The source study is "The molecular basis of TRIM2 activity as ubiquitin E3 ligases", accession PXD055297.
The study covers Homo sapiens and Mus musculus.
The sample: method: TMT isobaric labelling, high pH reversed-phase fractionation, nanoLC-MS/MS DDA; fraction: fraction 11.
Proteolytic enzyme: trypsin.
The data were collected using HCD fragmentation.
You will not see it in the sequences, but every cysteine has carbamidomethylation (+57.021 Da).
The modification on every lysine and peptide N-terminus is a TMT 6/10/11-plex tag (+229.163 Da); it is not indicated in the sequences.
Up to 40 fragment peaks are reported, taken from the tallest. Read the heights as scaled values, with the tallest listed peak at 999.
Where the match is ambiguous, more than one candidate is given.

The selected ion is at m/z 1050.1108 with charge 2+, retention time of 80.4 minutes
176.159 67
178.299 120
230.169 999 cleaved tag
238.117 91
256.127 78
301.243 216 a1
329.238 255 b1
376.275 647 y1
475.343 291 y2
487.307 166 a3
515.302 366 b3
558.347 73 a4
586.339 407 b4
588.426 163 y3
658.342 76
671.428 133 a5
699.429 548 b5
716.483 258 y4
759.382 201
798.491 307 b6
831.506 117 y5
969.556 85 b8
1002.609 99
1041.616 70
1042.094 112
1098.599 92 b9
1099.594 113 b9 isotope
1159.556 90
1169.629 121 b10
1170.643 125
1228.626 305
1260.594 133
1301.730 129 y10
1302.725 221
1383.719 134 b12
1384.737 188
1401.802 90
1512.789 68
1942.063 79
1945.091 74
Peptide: VGEALVGNEAVDQLVK [0.99]
Formula: C87[13C]8H161N21[15N]2O29; Monoisotopic mass: 2098.2040 Da; Matched intensity: 71%; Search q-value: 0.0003; Neutral mass: 2098.207 Da; Termini: one end was not made by the enzyme; Residues whose order the peaks leave open: G2-E3, G7-N8